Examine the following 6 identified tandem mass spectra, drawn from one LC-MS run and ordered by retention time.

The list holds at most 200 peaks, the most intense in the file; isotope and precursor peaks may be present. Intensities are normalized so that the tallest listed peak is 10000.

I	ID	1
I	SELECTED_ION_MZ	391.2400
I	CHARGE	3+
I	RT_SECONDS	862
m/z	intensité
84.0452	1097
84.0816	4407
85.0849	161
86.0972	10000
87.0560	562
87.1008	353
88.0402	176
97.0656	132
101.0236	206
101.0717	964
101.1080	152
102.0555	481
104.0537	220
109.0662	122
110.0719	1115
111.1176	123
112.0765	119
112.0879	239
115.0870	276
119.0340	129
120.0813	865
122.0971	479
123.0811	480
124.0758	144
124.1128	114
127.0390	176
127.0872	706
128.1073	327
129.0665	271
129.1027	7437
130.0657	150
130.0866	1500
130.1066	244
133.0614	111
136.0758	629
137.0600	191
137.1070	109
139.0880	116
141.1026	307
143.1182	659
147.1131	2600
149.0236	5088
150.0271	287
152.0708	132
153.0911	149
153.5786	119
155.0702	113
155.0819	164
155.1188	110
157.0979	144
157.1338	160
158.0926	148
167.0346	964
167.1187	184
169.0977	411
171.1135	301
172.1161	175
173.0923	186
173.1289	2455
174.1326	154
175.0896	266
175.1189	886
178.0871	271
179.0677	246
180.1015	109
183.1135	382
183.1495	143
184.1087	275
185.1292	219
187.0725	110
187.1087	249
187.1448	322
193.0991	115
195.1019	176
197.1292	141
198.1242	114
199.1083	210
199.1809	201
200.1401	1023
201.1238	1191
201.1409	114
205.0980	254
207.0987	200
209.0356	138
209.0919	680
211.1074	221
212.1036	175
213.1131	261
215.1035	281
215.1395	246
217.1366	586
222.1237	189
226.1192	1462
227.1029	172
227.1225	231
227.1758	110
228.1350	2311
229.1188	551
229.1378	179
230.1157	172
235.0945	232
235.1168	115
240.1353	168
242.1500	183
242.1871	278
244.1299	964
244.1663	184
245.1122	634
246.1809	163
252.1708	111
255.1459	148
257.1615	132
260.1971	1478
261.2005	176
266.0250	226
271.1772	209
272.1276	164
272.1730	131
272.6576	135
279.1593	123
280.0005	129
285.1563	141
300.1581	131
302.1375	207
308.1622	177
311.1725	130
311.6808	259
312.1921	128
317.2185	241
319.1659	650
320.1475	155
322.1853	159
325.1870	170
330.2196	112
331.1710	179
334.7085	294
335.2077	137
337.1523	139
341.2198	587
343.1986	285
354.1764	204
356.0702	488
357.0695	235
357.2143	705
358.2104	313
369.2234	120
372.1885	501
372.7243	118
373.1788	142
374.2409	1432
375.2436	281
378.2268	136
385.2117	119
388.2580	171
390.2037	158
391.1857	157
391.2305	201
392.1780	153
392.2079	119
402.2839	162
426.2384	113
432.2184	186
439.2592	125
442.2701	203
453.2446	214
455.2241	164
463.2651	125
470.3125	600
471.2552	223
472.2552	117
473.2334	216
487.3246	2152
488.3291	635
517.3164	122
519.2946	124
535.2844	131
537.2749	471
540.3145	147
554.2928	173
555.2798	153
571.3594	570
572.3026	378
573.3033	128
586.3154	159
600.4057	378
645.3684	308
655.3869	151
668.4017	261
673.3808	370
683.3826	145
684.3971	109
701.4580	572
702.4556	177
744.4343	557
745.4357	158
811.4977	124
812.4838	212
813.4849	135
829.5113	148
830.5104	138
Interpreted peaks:
mz,ion
147.1131,y1 +K
260.1971,y2 +I
374.2409,y3 +N
487.3246,y4 +I
244.1663,y4^2
600.4057,y5 +I
701.4580,y6 +T
829.5113,y7 +Q
215.1035,b2 +VD
343.1986,b3 +K
471.2552,b4 +Q
572.3026,b5 +T
129.1027,y1-18
130.0866,y1-17
242.1871,y2-18
357.2143,y3-17
811.4977,y7-18
812.4838,y7-17
325.1870,b3-18
453.2446,b4-18
554.2928,b5-18
555.2798,b5-17
187.1087,a2
341.2198,int IIN
358.2104,int KQT
372.1885,int DKQ
442.2701,int TIIN
473.2334,int DKQT
84.0452,imm Q-17
84.0816,imm K-17
86.0972,imm L/I
87.0560,imm N
88.0402,imm D
101.0717,imm Q
101.1080,imm K
85.0849,imm K-17 isotope
87.1008,imm L/I isotope
130.1066,y1-18 isotope
261.2005,y2 isotope
375.2436,y3 isotope
472.2552,b4 isotope
488.3291,y4 isotope
573.3033,b5 isotope
702.4556,y6 isotope
813.4849,y7-17 isotope
830.5104,y7 isotope
Peptide call: VDKQTIINIK 0.99
PTMs: none
Chemical formula: C52H94N14O16
Theoretical neutral mass: 1170.6972 Da
Source protein: Large ribosomal subunit protein uL6 (rplF, A0A0K2G9V7)
Protein's organism: Nitrospira moscoviensis

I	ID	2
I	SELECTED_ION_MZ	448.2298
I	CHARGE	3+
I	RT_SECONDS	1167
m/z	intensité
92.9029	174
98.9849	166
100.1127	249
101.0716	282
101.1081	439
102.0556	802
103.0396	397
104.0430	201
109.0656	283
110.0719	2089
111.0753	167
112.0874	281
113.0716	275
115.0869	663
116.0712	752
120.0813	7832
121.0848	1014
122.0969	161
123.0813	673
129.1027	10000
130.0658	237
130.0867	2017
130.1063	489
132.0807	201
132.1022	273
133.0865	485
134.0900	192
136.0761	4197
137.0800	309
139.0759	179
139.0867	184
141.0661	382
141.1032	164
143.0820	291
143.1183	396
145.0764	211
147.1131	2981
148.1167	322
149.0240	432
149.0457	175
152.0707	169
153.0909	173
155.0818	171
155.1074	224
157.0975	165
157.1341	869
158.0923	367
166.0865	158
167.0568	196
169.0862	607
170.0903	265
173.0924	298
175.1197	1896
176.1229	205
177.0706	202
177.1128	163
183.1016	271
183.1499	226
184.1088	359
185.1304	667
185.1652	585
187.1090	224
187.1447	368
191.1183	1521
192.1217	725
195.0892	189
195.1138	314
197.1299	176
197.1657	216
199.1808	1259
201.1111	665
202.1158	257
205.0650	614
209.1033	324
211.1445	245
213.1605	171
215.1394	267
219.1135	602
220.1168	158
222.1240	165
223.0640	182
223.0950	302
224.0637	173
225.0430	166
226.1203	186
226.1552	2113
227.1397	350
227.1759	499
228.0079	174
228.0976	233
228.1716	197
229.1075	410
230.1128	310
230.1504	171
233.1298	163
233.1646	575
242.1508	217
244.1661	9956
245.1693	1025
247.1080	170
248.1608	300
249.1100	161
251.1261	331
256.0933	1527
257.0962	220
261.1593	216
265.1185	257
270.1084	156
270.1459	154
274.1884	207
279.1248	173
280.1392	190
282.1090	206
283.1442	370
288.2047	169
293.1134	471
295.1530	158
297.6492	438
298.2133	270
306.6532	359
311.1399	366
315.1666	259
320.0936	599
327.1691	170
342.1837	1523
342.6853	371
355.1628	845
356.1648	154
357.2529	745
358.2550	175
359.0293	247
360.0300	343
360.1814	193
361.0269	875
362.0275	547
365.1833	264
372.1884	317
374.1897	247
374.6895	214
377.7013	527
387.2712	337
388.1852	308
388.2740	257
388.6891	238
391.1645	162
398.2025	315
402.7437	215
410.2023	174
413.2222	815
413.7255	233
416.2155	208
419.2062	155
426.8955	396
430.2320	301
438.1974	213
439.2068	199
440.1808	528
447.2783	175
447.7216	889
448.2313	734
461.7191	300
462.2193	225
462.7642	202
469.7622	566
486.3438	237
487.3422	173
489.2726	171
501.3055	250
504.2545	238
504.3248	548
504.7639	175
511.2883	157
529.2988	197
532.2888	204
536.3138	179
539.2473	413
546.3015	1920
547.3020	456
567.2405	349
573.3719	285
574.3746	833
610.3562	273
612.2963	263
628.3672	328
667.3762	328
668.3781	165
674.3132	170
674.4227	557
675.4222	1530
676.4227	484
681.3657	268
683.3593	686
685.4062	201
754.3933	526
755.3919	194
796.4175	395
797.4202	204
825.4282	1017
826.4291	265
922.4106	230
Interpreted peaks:
mz,ion
147.1131,y1 +K
244.1661,y2 +P
357.2529,y3 +I
504.3248,y4 +F
667.3762,y5 +Y
796.4175,y6 +E
462.7642,y7^2 +K
205.0650,b2 +M[Oxidation]G
320.0936,b3 +D
129.1027,y1-18
130.0867,y1-17
226.1552,y2-18
227.1397,y2-17
141.0661,b2-64
256.0933,b3-64
355.1628,b4-64
612.2963,b6-64
177.0706,a2
426.8955,precursor-64^3
448.2313,precursor^3
440.1808,int EYF
101.1081,imm K
102.0556,imm E
120.0813,imm F
136.0761,imm Y
121.0848,imm F isotope
130.1063,y1-18 isotope
137.0800,imm Y isotope
148.1167,y1 isotope
245.1693,y2 isotope
257.0962,b3-64 isotope
356.1648,b4-64 isotope
358.2550,y3 isotope
668.3781,y5 isotope
797.4202,y6 isotope
Peptide call: M[Oxidation]GDVKEYFIPK 0.99
PTMs: oxidation on M1
Chemical formula: C62H95N13O18S
Theoretical neutral mass: 1341.6639 Da
Source protein: DNA-directed RNA polymerase subunit beta' (rpoC, A0A0K2G9J9)
Protein's organism: Nitrospira moscoviensis
Likely also present: AFTSVLVR, charge 2, m/z 446.77; its peaks: y1 175.1197, b2 219.1135, y2 274.1884, y3 387.2712, y4 486.3438, y5 573.3719, y6 674.4227

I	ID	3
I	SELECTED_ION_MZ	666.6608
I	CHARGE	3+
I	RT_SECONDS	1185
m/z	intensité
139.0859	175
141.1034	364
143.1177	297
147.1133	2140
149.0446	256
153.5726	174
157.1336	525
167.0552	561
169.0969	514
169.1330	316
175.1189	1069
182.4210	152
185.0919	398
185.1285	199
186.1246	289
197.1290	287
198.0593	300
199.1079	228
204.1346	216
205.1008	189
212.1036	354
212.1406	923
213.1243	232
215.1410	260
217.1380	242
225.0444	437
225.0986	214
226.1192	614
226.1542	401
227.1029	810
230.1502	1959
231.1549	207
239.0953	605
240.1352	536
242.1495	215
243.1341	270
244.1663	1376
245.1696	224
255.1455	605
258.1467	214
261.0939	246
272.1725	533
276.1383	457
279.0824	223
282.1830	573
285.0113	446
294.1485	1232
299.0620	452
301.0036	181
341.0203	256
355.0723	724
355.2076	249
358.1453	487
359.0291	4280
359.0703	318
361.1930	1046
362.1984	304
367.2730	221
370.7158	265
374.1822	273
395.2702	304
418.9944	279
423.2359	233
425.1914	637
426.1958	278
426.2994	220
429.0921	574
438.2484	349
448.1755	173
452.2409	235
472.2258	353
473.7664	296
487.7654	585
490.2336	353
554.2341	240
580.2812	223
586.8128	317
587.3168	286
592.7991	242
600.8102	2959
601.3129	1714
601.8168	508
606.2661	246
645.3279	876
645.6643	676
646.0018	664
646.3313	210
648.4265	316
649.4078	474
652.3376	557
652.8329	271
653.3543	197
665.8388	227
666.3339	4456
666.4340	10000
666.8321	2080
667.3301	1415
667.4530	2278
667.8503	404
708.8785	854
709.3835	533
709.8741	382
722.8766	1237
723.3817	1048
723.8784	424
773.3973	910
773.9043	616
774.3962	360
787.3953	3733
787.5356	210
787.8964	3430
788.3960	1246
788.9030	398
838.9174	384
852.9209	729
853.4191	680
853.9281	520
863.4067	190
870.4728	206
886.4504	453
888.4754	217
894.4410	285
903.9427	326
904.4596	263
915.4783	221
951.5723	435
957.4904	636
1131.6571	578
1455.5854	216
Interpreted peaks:
mz,ion
147.1133,y1 +K
294.1485,y2 +M[Oxidation]
425.1914,y3 +M
554.2341,y4 +E
426.2994,b3 +RLR
370.7158,b6^2 +EQG
452.2409,b7^2 +Y
487.7654,b8^2 +A
600.8102,b10^2 +PE
722.8766,b12^2 +MI
787.3953,b13^2 +E
852.9209,b14^2 +M
230.1502,y2-64
276.1383,y2-18
361.1930,y3-64
490.2336,y4-64
863.4067,y7-64
886.4504,b7-17
957.4904,b8-17
645.3279,precursor-64^3
358.1453,int PEM
231.1549,y2-64 isotope
362.1984,y3-64 isotope
426.1958,y3 isotope
601.3129,b10^2 isotope
601.8168,b10^2 2nd isotope
645.6643,precursor-64^3 isotope
646.0018,precursor-64^3 2nd isotope
646.3313,precursor-64^3 3rd isotope
723.3817,b12^2 isotope
723.8784,b12^2 2nd isotope
787.8964,b13^2 isotope
788.3960,b13^2 2nd isotope
788.9030,b13^2 3rd isotope
853.4191,b14^2 isotope
853.9281,b14^2 2nd isotope
Peptide call: RLREQGYAPEMIEMM[Oxidation]K 0.99
PTMs: oxidation on M15
Chemical formula: C84H140N24O26S3
Theoretical neutral mass: 1996.9533 Da

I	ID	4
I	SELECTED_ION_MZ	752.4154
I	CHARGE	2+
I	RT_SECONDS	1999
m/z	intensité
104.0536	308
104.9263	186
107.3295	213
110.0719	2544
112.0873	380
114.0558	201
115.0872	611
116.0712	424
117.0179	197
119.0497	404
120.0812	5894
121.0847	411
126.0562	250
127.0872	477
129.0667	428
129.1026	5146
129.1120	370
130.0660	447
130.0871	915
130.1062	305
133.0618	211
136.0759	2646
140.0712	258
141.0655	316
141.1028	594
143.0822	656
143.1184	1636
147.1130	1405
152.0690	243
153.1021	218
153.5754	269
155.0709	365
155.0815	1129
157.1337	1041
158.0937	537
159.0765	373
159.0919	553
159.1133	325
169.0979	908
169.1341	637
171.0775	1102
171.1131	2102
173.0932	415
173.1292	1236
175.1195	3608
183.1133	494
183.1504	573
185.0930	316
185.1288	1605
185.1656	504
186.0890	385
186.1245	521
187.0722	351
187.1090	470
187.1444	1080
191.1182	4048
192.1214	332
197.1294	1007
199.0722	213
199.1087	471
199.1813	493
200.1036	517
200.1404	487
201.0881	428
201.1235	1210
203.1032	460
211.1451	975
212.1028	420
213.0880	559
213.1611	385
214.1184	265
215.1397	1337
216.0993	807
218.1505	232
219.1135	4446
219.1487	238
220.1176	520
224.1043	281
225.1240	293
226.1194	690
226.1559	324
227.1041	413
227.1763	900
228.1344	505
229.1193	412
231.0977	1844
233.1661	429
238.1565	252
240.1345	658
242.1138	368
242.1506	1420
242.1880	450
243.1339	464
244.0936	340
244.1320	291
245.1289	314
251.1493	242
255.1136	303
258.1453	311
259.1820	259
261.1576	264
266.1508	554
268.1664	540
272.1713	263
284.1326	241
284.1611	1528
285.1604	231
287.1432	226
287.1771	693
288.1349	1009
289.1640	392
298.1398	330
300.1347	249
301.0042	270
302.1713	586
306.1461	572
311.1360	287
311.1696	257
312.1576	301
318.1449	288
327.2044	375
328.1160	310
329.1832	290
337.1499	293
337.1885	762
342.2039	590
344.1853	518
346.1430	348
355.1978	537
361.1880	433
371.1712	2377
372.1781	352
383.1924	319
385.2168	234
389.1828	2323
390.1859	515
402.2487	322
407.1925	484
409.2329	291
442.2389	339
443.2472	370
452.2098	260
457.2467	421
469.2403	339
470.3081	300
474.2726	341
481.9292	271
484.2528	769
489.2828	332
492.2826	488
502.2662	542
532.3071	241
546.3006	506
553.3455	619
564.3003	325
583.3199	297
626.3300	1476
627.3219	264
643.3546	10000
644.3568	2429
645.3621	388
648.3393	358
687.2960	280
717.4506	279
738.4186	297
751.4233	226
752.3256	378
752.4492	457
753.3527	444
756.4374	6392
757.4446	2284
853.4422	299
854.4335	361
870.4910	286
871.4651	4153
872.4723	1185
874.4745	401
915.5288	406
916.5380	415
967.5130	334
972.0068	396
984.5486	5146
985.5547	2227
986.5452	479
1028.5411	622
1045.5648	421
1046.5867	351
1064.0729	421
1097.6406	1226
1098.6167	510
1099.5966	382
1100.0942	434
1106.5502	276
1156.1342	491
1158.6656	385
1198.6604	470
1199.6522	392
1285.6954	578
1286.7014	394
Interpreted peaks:
mz,ion
175.1195,y1 +R
289.1640,y2 +N
402.2487,y3 +L
489.2828,y4 +S
546.3006,y5 +G
643.3546,y6 +P
756.4374,y7 +I
871.4651,y8 +D
984.5486,y9 +L
1097.6406,y10 +I
219.1135,b2 +AF
306.1461,b3 +S
407.1925,b4 +T
158.0937,y1-17
385.2168,y3-17
626.3300,y6-17
854.4335,y8-17
967.5130,y9-17
288.1349,b3-18
389.1828,b4-18
502.2662,b5-18
191.1182,a2
127.0872,int PG-28
155.0815,int PG
173.1292,int SL-28
183.1133,int SL-18
183.1504,int IP-28
187.1444,int TI-28
197.1294,int TI-18
199.1813,int IL-28
200.1404,int LN-28
201.1235,int SL
211.1451,int IP
215.1397,int TI
224.1043,int PGS-18
227.1763,int IL
228.1344,int LN
229.1193,int LD
240.1345,int GSL-18
242.1138,int PGS
258.1453,int GSL
268.1664,int IPG
284.1611,int STI-18
302.1713,int STI
342.2039,int ILD
355.1978,int IPGS
383.1924,int DIPG
469.2403,int PGSLN
112.0873,imm R-17
120.0812,imm F
129.1120,imm R
121.0847,imm F isotope
192.1214,a2 isotope
220.1176,b2 isotope
390.1859,b4-18 isotope
644.3568,y6 isotope
645.3621,y6 2nd isotope
757.4446,y7 isotope
872.4723,y8 isotope
985.5547,y9 isotope
Peptide call: AFSTILDIPGSLNR 0.99
PTMs: none
Chemical formula: C67H110N18O21
Theoretical neutral mass: 1502.8093 Da
Source protein: Uncharacterized protein (NITMOv2_3779, A0A0K2GGT6)
Protein's organism: Nitrospira moscoviensis

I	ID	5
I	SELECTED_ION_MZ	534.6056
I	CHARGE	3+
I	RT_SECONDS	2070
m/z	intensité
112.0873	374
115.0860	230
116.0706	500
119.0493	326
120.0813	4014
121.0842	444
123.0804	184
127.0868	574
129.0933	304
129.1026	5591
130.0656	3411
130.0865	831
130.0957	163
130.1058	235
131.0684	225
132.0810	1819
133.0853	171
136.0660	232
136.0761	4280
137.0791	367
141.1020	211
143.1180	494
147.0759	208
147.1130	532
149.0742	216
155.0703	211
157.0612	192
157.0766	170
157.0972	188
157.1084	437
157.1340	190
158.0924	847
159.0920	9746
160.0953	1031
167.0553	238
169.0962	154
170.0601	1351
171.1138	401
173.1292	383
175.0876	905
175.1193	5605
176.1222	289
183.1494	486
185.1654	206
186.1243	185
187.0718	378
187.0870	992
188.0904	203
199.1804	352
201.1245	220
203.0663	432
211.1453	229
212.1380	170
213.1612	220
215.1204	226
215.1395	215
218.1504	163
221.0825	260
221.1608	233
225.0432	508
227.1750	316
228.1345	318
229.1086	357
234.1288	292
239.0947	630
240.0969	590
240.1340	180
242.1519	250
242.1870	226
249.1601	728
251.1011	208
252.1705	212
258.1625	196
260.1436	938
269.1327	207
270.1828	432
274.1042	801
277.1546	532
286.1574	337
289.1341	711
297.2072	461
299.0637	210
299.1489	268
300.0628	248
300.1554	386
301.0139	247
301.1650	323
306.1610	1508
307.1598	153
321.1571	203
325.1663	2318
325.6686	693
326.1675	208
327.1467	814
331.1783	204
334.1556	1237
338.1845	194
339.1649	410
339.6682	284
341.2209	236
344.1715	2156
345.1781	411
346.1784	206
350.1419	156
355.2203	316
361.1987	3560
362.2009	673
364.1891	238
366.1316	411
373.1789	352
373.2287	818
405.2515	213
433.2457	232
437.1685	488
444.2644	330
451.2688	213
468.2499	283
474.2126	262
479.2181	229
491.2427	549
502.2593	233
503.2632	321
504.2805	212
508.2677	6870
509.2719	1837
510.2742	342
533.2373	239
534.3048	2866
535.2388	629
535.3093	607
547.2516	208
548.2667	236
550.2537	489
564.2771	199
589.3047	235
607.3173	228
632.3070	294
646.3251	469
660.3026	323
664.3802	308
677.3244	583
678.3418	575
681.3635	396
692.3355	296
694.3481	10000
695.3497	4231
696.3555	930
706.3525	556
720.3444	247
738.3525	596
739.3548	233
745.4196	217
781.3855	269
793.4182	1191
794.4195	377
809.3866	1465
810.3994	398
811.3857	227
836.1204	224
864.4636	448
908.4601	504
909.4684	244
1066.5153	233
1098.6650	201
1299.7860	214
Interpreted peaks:
mz,ion
175.1193,y1 +R
361.1987,y2 +W
508.2677,y3 +F
694.3481,y4 +W
793.4182,y5 +V
864.4636,y6 +A
1066.5153,y8 +SD
260.1436,b2 +MK
373.2287,b3 +L
738.3525,b6 +YSD
809.3866,b7 +A
908.4601,b8 +V
157.1084,y1-18
158.0924,y1-17
344.1715,y2-17
491.2427,y3-17
677.3244,y4-17
339.1649,y4-17^2
355.2203,b3-18
720.3444,b6-18
143.1180,int AV-28
171.1138,int AV
187.0718,int DA
203.0663,int SD
242.1870,int KL
249.1601,int LY-28
258.1625,int VW-28
274.1042,int SDA
277.1546,int LY
286.1574,int VW
306.1610,int WF-28
334.1556,int WF
346.1784,int LYS-18
364.1891,int LYS
366.1316,int YSD
405.2515,int KLY
437.1685,int YSDA
479.2181,int LYSD
112.0873,imm R-17
120.0813,imm F
136.0761,imm Y
159.0920,imm W
121.0842,imm F isotope
137.0791,imm Y isotope
160.0953,imm W isotope
176.1222,y1 isotope
339.6682,y4-17^2 isotope
345.1781,y2-17 isotope
362.2009,y2 isotope
509.2719,y3 isotope
510.2742,y3 2nd isotope
695.3497,y4 isotope
696.3555,y4 2nd isotope
739.3548,b6 isotope
794.4195,y5 isotope
909.4684,b8 isotope
Peptide call: MKLYSDAVWFWR 0.99
PTMs: none
Chemical formula: C78H108N18O17S
Theoretical neutral mass: 1600.7861 Da
Source protein: Putative Cytochrome c (NITMOv2_0731, A0A0K2G980)
Protein's organism: Nitrospira moscoviensis

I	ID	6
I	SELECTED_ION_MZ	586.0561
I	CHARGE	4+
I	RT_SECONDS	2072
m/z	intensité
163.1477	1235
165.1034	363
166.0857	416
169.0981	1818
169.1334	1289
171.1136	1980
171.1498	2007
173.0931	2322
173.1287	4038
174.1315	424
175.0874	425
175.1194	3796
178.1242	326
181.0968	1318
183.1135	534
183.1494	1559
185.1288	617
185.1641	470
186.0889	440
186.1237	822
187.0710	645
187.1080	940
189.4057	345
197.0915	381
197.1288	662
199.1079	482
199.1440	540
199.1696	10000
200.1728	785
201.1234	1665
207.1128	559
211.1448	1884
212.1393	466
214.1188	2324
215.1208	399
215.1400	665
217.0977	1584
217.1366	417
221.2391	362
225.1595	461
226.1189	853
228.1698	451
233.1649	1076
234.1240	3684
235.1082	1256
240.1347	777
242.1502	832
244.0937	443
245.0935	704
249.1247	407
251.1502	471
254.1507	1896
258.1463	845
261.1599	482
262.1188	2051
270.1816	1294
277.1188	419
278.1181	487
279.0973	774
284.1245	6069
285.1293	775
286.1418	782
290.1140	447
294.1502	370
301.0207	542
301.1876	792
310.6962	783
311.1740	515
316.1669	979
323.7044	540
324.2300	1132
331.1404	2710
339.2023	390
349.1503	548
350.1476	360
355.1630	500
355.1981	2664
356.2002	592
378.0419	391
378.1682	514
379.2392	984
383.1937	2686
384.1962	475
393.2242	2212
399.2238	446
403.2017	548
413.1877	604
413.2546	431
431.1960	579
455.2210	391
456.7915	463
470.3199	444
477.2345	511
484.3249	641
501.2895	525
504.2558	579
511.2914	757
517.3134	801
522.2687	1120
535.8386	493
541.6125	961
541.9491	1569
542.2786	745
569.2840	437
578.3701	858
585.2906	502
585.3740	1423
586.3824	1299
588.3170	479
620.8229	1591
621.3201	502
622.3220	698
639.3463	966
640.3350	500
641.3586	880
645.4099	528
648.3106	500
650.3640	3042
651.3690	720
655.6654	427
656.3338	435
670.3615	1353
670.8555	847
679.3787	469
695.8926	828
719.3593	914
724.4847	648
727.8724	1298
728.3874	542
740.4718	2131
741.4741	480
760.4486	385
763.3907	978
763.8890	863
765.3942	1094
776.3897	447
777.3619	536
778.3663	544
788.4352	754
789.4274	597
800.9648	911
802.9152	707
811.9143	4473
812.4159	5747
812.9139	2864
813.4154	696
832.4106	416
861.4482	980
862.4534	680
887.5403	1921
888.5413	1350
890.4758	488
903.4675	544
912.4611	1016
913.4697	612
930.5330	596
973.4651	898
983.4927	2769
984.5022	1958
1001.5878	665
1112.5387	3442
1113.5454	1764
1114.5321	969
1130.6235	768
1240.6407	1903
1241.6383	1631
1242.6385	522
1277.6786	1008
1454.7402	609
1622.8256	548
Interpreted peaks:
mz,ion
175.1194,y1 +R
393.2242,y3 +FA
522.2687,y4 +E
650.3640,y5 +K
765.3942,y6 +D
383.1937,y6^2
912.4611,y7 +F
983.4927,y8 +A
1112.5387,y9 +E
1240.6407,y10 +K
620.8229,y10^2
670.3615,y11^2 +V
1454.7402,y12 +D
727.8724,y12^2
763.3907,y13^2 +A
1622.8256,y14 +P
811.9143,y14^2
541.6125,y14^3
861.4482,y15^2 +V
173.0931,b2 +AT
504.2558,y4-18
719.3593,y12-17^2
802.9152,y14-18^2
254.1507,b3-18
284.1245,int PAD
286.1418,int ADV
331.1404,int NFS-18
349.1503,int NFS
355.1981,int SVPA
511.2914,int PADVK
640.3350,int PADVKE
285.1293,int PAD isotope
356.2002,int SVPA isotope
541.9491,y14^3 isotope
542.2786,y14^3 2nd isotope
621.3201,y10^2 isotope
651.3690,y5 isotope
763.8890,y13^2 isotope
812.4159,y14^2 isotope
812.9139,y14^2 2nd isotope
813.4154,y14^2 3rd isotope
913.4697,y7 isotope
984.5022,y8 isotope
1113.5454,y9 isotope
1241.6383,y10 isotope
1242.6385,y10 2nd isotope
Peptide call: ATVNFSVPADVKEAFDKEFAR 0.90
PTMs: none
Chemical formula: C106H161N27O33
Theoretical neutral mass: 2340.1750 Da
Source protein: Uncharacterized protein (NITMOv2_1049, A0A0K2G967)
Protein's organism: Nitrospira moscoviensis

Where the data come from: Sample: Nitrospira moscoviensis. Conditions of this sample: strain: M-1; genome: NZ_CP011801.1; material: cells; medium: NOB mineral salts medium with nitrite; setting: membrane bioreactor, steady state; extract: membrane protein fraction (DDM solubilised). The proteins had been digested by trypsin. MS used: Q Exactive.